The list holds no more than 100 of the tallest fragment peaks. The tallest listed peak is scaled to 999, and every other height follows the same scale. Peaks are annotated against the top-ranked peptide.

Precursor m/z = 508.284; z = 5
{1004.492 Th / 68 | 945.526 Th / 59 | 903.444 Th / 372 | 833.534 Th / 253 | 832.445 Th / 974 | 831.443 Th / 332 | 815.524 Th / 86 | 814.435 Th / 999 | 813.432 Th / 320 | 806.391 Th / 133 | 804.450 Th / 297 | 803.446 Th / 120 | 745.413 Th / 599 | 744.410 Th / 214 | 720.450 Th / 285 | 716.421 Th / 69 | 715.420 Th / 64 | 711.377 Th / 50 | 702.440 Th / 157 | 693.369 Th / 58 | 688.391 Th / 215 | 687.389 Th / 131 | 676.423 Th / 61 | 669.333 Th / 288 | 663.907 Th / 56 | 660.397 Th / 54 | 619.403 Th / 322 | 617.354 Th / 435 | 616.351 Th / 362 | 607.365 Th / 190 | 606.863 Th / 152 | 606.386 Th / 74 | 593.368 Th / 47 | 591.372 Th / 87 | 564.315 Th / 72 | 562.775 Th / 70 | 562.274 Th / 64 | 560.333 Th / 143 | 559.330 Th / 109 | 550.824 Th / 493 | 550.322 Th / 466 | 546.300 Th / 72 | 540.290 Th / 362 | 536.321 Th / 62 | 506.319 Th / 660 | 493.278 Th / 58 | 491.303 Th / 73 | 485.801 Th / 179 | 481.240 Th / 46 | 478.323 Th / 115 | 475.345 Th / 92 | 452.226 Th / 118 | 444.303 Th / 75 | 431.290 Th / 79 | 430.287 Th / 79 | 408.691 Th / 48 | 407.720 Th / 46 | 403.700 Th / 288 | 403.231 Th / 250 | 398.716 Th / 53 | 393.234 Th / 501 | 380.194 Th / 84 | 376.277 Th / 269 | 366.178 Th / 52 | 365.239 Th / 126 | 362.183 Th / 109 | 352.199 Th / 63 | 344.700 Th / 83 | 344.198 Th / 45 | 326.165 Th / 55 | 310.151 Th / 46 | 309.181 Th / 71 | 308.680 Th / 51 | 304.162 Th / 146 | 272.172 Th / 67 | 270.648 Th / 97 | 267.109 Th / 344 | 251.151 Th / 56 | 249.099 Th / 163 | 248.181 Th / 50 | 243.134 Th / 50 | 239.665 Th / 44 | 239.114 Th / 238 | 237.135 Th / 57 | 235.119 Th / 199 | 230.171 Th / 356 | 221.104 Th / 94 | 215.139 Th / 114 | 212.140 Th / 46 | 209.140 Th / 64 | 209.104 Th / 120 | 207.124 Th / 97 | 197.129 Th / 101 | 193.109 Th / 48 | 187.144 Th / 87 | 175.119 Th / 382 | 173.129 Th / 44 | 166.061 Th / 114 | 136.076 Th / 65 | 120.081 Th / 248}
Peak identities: 175.119 is y_1 | 304.162 is y_2 | 403.231 is y_3 | 540.290 is y_4 | 270.648 is y_4^2+ | 669.333 is y_5 | 806.391 is y_6 | 403.700 is y_6^2+ | 903.444 is y_7 | 452.226 is y_7^2+ | 1004.492 is y_8 | 393.234 is b_1 | 506.319 is b_2 | 619.403 is b_3 | 720.450 is b_4 | 833.534 is b_5 | 485.801 is b_6^2+ | 550.322 is b_7^2+ | 606.863 is b_8^2+ | 745.413 is b_17^3+ | 326.165 is y_5-H2O^2+ | 562.274 is y_9-H2O^2+ | 702.440 is b_4-H2O | 815.524 is b_5-H2O | 365.239 is a_1 | 478.323 is a_2 | 310.151 is int(AHT) | 352.199 is int(TLH) | 362.183 is int(LHE-H2O) | 366.178 is int(EHV) | 380.194 is int(LHE) | 481.240 is int(TLHE) | 493.278 is int(LHEL) | 136.076 is immonium Y | 230.171 is cleaved tag | 550.824 is b_7^2+ M+1 | 562.775 is y_9-H2O^2+ M+1 | 607.365 is b_8^2+ M+1
Assignment: [+229.1629]-YILTLHELLAHTPHEHVER
Confidence in the match: possible, 50%
Competing matches: [+229.1629]-YIITLHELLAHTPHEHVER (possible, 50%)
These differ only by I and L, which have the same mass.
Neutral mass: 2536.384 Da

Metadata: The sample was taken from Mus musculus. Recorded for this sample: material: spinal cord, Triton X-100 insoluble fraction; extract: 0.5% Triton X-100 insoluble fraction. Enzymatic digestion was performed using trypsin. Which instrument? Orbitrap Fusion Lumos.